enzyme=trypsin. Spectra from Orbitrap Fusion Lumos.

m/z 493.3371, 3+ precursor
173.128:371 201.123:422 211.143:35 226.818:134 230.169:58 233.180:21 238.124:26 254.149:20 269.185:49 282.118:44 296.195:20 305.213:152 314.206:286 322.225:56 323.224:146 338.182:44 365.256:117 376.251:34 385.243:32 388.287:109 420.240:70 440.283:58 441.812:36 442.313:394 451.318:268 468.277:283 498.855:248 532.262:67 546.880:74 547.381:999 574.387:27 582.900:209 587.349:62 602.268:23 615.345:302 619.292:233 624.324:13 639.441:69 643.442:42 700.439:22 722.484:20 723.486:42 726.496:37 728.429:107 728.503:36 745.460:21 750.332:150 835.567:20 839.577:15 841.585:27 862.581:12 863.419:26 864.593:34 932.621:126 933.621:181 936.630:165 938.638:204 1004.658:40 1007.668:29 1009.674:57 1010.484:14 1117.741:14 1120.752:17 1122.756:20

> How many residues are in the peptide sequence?
Peptide length = 8 residues.

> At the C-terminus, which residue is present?
Lysine, i.e. K.

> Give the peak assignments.
547.38,y4++
201.12,b2
442.31,y2++
173.13,a2
314.21,b3
451.32,y1
498.86,y3++
582.90,y5++
305.21,whole tag
639.44,y6++
1009.67,b7-H2O
643.44,int(PLK(+304.21))
211.14,int(PL)
385.24,b4
574.39,y5-NH3++
296.20,b3-H2O

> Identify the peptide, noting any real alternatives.
- SLLAPLK(+304.21)K(+304.21) | 99%

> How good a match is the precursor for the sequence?
Referenced to the computed m/z of 493.3369, the error is +0.4 ppm.

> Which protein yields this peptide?
Large ribosomal subunit protein uL2 (rplB, Q6MJ17), residues 32 to 39.

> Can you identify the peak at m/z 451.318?
m/z 451.318 represents y1, namely the last residue (K), charge 1+.